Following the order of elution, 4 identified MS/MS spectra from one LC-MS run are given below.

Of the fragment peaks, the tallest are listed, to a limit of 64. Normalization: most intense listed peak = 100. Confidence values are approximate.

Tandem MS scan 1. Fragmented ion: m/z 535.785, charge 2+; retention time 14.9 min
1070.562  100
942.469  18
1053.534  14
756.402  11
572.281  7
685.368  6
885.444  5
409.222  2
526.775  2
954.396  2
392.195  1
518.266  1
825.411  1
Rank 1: KGEALYYAR
Assignment confidence: 0.99
Modifications: none | Elemental formula: C49H75N13O14 | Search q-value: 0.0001 | Protein's organism: Caulobacter vibrioides | Order not fixed by the main ion series: A8-R9
Assigned peaks: y3 = 409.222, y4 = 572.281, y5 = 685.368, y6 = 756.402, y7 = 885.444, y8 = 942.469, b7 = 825.411, y3-NH3 = 392.195, p-H2O^2 = 526.775, p = 1070.562

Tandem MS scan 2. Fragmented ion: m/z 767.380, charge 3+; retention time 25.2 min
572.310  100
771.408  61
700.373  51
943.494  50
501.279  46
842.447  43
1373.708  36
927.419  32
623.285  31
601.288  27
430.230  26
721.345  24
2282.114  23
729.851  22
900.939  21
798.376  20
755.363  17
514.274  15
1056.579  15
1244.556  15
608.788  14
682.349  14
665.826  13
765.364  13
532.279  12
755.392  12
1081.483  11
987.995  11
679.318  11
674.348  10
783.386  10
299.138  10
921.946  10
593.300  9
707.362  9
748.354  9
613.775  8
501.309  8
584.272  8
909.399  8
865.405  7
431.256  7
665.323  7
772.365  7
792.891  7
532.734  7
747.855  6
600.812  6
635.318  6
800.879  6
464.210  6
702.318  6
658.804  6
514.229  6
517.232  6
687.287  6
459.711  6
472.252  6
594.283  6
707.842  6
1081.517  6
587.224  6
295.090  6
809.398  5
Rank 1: YYKGSAQEPGYLTAAQAASAPR
Assignment confidence: 0.90
Modifications: none | Elemental formula: C102H154N28O33 | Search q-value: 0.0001 | Protein's organism: Caulobacter vibrioides | Order not fixed by the main ion series: Y1-Q7, P9-G10, A18-R22
Assigned peaks: y5 = 501.279, y6 = 572.310, y7 = 700.373, y8 = 771.408, y9 = 842.447, y10 = 943.494, y10^2 = 472.252, y11 = 1056.579, y14 = 1373.708, b7 = 798.376, b8 = 927.419, b8^2 = 464.210, b10 = 1081.483, b11 = 1244.556, b12^2 = 679.318, b13^2 = 729.851, b14^2 = 765.364, b15^2 = 800.879, b8-H2O = 909.399, b10-NH3^2 = 532.734, b11-H2O^2 = 613.775, b13-NH3^2 = 721.345, a2 = 299.138, internal-PGYLT = 532.279

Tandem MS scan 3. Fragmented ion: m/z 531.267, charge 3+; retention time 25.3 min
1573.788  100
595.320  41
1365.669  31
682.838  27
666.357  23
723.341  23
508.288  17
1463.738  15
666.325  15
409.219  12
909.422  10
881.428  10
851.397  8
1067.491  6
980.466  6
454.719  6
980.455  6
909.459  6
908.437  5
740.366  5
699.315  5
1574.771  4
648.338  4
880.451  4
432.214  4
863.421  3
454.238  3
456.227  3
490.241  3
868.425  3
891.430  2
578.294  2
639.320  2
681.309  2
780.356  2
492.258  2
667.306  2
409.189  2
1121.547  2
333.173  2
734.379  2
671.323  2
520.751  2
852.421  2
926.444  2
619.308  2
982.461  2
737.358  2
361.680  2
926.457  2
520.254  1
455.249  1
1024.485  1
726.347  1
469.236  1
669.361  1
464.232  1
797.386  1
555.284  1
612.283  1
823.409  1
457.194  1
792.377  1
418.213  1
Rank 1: QVSRPDGWASVAYR
Assignment confidence: 0.99
Modifications: none | Elemental formula: C70H106N22O21 | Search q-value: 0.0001 | Protein's organism: Caulobacter vibrioides | Order not fixed by the main ion series: A12-R14
Assigned peaks: y3 = 409.219, y4 = 508.288, y5 = 595.320, y6 = 666.357, y8 = 909.459, y9 = 1024.485, y10 = 1121.547, y11^2 = 639.320, y12^2 = 682.838, y13 = 1463.738, b7 = 740.366, b8 = 926.444, y5-NH3 = 578.294, y7-NH3^2 = 418.213, b4-NH3 = 454.238, b6-NH3 = 666.325, b6-H2O^2 = 333.173, b7-NH3 = 723.341, b7-H2O^2 = 361.680, b8-H2O = 908.437, b8-NH3 = 909.422, b8-H2O^2 = 454.719, b9-NH3 = 980.455, b9-H2O^2 = 490.241, b10-NH3 = 1067.491, b12-NH3^2 = 619.308

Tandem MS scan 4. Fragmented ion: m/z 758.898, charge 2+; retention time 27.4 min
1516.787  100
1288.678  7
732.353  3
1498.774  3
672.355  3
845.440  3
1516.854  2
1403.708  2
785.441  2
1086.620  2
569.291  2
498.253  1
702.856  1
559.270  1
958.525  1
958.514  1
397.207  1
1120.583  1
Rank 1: LDSDKLIYATYSK
Assignment confidence: 0.99
Modifications: none | Elemental formula: C69H109N15O23 | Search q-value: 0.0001 | Protein's organism: Caulobacter vibrioides | Order not fixed by the main ion series: S3-D4, Y11-K13
Assigned peaks: y3 = 397.207, y4 = 498.253, y5 = 569.291, y6 = 732.353, y7 = 845.440, y8 = 958.525, y9 = 1086.620, y11 = 1288.678, y12 = 1403.708, b5 = 559.270, b6 = 672.355, b7 = 785.441, b10 = 1120.583, p = 1516.787

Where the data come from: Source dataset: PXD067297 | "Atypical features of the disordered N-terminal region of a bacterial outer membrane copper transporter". Sample species: Caulobacter vibrioides NA1000. Conditions of this sample: strain: NA1000; medium: PYE. The proteins had been digested by trypsin. Acquisition instrument: timsTOF Pro.